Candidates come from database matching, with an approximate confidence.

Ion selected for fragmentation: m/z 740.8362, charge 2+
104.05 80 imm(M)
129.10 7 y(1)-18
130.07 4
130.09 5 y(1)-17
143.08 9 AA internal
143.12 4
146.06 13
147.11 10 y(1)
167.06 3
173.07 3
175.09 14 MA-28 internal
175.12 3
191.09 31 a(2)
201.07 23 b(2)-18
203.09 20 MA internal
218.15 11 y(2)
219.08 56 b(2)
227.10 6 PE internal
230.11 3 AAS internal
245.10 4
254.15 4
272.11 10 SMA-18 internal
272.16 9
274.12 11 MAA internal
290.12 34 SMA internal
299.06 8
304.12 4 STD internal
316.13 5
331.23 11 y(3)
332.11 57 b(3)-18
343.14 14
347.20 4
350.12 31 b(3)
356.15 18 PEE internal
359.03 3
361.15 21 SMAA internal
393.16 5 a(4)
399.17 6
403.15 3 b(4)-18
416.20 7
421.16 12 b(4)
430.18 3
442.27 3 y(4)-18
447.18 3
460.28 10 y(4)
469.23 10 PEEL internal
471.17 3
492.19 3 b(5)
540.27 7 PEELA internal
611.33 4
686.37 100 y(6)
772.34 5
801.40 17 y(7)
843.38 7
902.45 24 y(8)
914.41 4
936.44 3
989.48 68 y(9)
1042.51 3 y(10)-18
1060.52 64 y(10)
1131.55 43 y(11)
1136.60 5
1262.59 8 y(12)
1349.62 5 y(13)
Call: MSMAASTDPEELAK [secure, 99%]
Elemental formula: C60H101N15O24S2
Bonds covered: 12 of 13
Protein: Aryl-phospho-beta-D-glucosidase BglH (bglH, P40740)
Location: 308-321
Organism: Bacillus subtilis
Neutral mass: 1479.658 Da
Cleavage: one end was not made by the enzyme
Order not fixed by the main ion series: P9-E10

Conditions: Biological source: Bacillus subtilis subsp. subtilis str. 168. Sample details: strain: 168. Peptides were generated by digestion with trypsin. Measurements were performed with Q Exactive as the instrument.